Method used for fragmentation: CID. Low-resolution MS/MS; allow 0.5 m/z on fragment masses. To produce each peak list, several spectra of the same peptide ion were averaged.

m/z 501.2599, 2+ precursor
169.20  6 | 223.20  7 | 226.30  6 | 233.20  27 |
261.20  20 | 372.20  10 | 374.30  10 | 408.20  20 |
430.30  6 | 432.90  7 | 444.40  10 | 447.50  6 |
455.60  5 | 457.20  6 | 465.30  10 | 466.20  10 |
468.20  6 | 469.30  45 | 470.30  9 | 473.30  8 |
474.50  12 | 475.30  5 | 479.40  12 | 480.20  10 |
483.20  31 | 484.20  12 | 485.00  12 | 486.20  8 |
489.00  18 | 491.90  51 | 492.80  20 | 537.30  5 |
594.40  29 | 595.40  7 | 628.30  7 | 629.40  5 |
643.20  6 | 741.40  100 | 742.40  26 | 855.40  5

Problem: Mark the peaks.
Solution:
| m/z | ion |
|---|---|
| 374.30 | y3 |
| 537.30 | y4 |
| 594.40 | y5 |
| 741.40 | y6 |
| 408.20 | b3 |
| 465.30 | b4 |
| 628.30 | b5 |
| 855.40 | b7 |
| 233.20 | a2 |
| 261.20 | b2 or y2 |
| 491.90 | prec-H2O^2 |
| 595.40 | y5 M+1 |
| 742.40 | y6 M+1 |

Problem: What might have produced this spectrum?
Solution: M(ox)IFGYINK
Certainty: 99%